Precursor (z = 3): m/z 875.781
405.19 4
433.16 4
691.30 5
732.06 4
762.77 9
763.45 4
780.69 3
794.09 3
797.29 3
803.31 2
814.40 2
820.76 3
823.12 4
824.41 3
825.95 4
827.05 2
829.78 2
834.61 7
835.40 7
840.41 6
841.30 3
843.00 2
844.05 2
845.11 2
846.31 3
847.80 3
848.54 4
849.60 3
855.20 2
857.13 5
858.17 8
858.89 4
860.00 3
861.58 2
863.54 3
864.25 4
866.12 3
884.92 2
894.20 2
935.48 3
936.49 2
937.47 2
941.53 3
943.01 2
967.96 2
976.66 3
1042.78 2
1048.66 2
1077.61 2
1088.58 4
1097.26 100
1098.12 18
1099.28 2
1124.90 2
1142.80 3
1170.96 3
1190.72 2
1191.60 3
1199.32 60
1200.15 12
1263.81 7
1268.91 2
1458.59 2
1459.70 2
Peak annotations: {"691.30": "y(6)", "935.48": "y(8)", "835.40": "y(15)²⁺", "884.92": "y(16)²⁺", "941.53": "y(17)²⁺", "1048.66": "y(19)²⁺", "1097.26": "y(20)²⁺", "1199.32": "y(22)²⁺", "1263.81": "y(23)²⁺", "433.16": "b(4)", "967.96": "b(18)²⁺"}
Best candidate: VEGFPTILVFGADKESPFPYQGAR - very high
Formula: C123H181N29O35 | Explained intensity: 50% | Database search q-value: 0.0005 | Precursor neutral mass: 2624.321 Da

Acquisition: Proteins were proteolysed with trypsin. How were the ions fragmented? By CID. Fragments were measured at unit resolution, so match them within 0.5 m/z.